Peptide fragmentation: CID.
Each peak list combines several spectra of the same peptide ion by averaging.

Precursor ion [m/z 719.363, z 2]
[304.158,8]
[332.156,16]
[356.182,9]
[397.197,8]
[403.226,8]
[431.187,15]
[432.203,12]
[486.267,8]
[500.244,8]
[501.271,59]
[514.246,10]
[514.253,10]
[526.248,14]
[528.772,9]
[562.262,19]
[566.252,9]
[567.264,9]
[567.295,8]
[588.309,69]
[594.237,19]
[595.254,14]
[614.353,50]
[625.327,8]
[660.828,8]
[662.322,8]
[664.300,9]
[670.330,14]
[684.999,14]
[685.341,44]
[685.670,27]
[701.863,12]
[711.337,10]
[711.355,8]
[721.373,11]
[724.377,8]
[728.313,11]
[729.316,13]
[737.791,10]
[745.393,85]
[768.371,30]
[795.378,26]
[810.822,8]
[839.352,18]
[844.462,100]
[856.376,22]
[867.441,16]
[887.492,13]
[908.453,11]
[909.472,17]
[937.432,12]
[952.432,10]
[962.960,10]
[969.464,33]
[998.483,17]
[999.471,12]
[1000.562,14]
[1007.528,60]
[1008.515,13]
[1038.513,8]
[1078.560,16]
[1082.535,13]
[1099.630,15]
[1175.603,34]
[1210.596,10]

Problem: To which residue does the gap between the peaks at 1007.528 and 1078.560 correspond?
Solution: The spacing of 71.032 matches alanine (A), whose residue mass is 71.037.

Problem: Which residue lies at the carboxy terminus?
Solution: Arginine, symbol R.

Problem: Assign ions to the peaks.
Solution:
m/z 501.271: y5+
m/z 614.353: y6+ +L
m/z 745.393: y7+ +M
m/z 844.462: y8+ +V
m/z 1007.528: y9+ +Y
m/z 1078.560: y10+ +A
m/z 1175.603: y11+ +P
m/z 588.309: y11++
m/z 431.187: b4+
m/z 937.432: b8+
m/z 332.156: a3+
m/z 562.262: internal-PAYVM
m/z 1008.515: y9+ M+1

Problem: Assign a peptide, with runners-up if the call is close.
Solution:
#1 DFPAYVMLPTGAR, confident, 99%

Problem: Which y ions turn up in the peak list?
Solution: y5, y6, y7, y8, y9, y10 and y11.

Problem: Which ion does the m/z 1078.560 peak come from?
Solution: The signal at m/z 1078.560 corresponds to y10+, namely the last 10 residues (AYVMLPTGAR), charge 1+.

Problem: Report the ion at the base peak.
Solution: The ion observed at m/z 844.462 is y8+. It represents the last 8 residues (VMLPTGAR), charge 1+.

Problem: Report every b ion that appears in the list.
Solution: b4 and b8.